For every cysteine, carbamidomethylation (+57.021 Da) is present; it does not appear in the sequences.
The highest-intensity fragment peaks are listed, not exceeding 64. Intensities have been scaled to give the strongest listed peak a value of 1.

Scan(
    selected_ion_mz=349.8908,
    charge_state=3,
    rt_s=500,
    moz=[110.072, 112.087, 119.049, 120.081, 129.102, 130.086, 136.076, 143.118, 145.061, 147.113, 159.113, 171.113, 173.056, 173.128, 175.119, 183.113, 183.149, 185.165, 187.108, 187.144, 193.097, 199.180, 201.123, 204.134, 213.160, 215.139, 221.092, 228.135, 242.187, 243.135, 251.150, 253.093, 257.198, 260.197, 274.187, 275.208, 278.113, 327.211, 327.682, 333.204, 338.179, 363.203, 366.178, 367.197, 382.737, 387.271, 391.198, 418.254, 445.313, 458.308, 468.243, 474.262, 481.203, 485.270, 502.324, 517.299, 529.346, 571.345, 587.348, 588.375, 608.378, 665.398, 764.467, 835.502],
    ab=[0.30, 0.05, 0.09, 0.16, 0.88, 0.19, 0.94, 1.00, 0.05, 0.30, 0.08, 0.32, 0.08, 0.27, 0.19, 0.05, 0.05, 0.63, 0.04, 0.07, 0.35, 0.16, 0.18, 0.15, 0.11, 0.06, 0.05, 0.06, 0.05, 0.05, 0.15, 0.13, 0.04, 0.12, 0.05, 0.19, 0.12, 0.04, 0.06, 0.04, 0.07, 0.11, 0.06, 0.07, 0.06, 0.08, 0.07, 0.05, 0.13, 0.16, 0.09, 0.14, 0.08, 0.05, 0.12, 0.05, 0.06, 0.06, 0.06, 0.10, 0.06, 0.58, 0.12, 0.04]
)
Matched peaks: 147.113 (y1); 275.208 (y2); 445.313 (y4); 608.378 (y5); 665.398 (y6); 333.204 (y6++); 764.467 (y7); 382.737 (y7++); 835.502 (y8); 418.254 (y8++); 213.160 (b2); 129.102 (y1-H2O); 130.086 (y1-NH3); 257.198 (y2-H2O); 185.165 (a2); 228.135 (internal AVG); 278.113 (internal GYG); 391.198 (internal AVGY); 136.076 (immonium Y)
Peptide call: LVAVGYGIKK (99%)
Modified residues: none
Formula: C50H86N12O12
Calculated mass: 1046.6488 Da
Precursor error: +1.7 ppm
Cleavages seen: 7 of 9
Source protein: Translation elongation factor EF1B beta/delta subunit guanine nucleotide exchange domain-containing protein (LOC100821681, I1GRG5)
Precursor neutral mass: 1046.651 Da
Residues the ladder does not order: L1-V2, G7-I8

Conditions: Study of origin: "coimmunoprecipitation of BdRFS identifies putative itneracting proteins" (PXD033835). The sample analysed here came from Brachypodium distachyon. The sample: material: leaf; health: healthy; extract: co-immunoprecipitation eluate, in-gel trypsin digest. Peptides were generated by digestion with trypsin. Acquisition: HCD on Q Exactive HF.